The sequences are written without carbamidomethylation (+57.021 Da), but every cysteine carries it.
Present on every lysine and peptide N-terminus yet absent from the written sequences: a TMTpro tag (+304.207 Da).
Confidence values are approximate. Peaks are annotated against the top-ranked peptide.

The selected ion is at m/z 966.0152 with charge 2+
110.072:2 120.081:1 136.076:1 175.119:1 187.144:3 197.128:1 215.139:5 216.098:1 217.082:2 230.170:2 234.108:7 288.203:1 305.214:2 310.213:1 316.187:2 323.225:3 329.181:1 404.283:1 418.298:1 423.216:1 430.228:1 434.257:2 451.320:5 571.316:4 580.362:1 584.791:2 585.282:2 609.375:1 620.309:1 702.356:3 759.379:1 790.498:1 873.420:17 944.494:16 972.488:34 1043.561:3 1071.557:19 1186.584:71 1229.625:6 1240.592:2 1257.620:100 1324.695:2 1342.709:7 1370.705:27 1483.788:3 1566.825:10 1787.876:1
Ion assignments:
110.072	Imm-H
187.144	internal-IT-CO
197.128	internal-IT-H2O
215.139	internal-IT
216.098	y2-H2O+
217.082	y2-NH3+
234.108	y2+
305.214	cleaved tag
316.187	internal-TLT
329.181	y3-H2O+
430.228	y4-H2O+
434.257	b1+
571.316	b2+
584.791	b8-H2O++
585.282	b8-NH3++
620.309	b9-H2O++
702.356	b3+
759.379	b4+
873.420	b5+
944.494	a6+
972.488	b6+
1043.561	a7+
1071.557	b7+
1186.584	b8+
1229.625	a9+
1240.592	b9-NH3+
1257.620	b9+
1342.709	y13-H2O+
1370.705	b10+
1483.788	b11+
1566.825	b12-H2O+
Proposed peptide: EHMGNVVDALITLTN (prob. 0.99)
Chemical formula: C77[13C]7H140N20[15N]2O27S | Error: +0.2 ppm | Backbone bonds with an ion: 12 of 14 | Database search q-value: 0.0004 | Protein: Huntingtin-interacting protein K (HYPK, A0A9F2RB35) | Residues: 52-66 | Species: Python bivittatus

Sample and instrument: The sample material stems from Python bivittatus. The sample: material: heart ventricle tissue; mixed: pooled feeding timepoints (TMT multiplex). The protein sample was treated with trypsin for digestion. The instrument was Q Exactive HF-X. The software merged each recognised isotope cluster into one peak at charge 1.